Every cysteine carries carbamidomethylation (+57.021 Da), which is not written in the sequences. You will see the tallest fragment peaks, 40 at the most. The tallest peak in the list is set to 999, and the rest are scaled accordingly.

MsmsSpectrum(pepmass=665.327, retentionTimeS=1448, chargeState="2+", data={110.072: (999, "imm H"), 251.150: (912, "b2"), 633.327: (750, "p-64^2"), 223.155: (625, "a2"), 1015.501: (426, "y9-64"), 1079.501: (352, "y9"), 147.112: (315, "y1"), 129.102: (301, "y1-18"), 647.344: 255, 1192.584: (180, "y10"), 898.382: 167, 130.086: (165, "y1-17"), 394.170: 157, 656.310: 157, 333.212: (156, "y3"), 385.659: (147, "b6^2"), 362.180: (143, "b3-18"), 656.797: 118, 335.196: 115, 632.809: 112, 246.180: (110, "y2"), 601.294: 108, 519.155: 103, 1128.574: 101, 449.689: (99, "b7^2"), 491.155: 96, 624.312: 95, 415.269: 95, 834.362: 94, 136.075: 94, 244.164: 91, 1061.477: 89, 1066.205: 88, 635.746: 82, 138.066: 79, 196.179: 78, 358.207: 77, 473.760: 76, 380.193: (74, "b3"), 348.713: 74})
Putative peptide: HLEENM[+15.9949]QVSVK
Certainty: 0.99
Molecular formula: C55H92N16O20S
Monoisotopic mass: 1328.6395 Da
Intensity explained: 69%
Bonds covered: 8 of 10
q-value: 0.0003
Observed mass: 1328.639 Da
Order not shown by the fragments: E4-M6

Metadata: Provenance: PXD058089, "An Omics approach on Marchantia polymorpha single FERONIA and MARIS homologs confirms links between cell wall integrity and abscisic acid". Sample: Marchantia polymorpha. Sample conditions: run type: fraction series; material: thallus with rhizoids; pooled conditions: Tak-1, Tak-2, Mpfer-1, Mpmri-1; extract: strong cation exchange fractionation; fraction: SCX fraction 7. Cleavage enzyme: trypsin. Instrument: Q Exactive Plus (fragmentation by HCD).